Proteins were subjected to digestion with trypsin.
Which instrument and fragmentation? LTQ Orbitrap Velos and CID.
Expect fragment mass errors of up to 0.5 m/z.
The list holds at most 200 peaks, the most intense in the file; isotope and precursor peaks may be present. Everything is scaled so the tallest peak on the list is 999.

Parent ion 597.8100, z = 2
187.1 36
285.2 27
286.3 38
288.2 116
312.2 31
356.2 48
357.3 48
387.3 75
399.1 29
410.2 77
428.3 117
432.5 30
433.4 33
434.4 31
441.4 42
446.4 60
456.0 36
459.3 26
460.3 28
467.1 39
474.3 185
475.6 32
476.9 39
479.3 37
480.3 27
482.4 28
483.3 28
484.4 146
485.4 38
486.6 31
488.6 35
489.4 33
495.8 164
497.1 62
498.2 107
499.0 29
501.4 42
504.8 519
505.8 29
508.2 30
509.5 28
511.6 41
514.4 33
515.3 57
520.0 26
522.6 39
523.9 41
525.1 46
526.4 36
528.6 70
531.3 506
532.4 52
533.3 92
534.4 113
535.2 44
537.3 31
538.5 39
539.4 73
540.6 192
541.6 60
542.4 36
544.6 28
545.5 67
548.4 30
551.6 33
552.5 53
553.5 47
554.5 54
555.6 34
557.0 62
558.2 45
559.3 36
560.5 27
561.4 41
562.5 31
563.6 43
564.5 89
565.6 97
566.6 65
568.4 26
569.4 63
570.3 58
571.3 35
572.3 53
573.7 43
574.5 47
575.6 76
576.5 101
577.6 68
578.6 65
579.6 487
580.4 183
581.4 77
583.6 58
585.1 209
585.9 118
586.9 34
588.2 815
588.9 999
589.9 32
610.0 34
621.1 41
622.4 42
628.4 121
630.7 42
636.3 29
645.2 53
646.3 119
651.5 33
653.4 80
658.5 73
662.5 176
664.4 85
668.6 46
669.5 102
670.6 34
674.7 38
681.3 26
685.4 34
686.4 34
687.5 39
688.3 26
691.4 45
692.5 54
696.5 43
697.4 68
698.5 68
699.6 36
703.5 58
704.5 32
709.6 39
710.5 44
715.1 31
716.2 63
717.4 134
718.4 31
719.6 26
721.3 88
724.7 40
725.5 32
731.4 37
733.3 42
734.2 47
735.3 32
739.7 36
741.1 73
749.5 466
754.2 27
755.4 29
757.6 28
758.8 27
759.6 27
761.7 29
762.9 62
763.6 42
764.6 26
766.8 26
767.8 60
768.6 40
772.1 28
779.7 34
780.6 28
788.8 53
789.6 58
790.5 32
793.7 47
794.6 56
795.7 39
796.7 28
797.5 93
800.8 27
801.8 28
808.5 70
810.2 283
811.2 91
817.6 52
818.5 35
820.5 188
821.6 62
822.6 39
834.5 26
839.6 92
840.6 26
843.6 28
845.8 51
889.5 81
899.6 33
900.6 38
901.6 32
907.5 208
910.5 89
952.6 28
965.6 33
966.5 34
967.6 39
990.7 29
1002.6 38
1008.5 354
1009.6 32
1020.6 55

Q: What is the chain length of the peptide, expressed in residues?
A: 12 amino acid residues.

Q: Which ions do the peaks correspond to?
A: y3 +VLR at 387.3, y4 +S at 474.3, y5 +G at 531.3, y6 +M at 662.5, y7 +S at 749.5, y8 +A at 820.5, y9 +S at 907.5, y10 +T at 1008.5, y10²⁺ at 504.8, b6 at 533.3, b7 +M at 664.4, b8 +G at 721.3, b11 +SVL at 1020.6, b5-H2O at 428.3, b6-H2O at 515.3, b7-H2O at 646.3, b11-H2O at 1002.6, b3 or y2 at 288.2, y9-H2O or b10-H2O at 889.5, p-H2O²⁺ at 588.9, y5 13C at 532.4, y8 13C at 821.6, y10 13C at 1009.6

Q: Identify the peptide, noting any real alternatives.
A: {"SVTSASMGSVLR": 0.99}

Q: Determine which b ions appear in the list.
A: b6, b7, b8 and b11.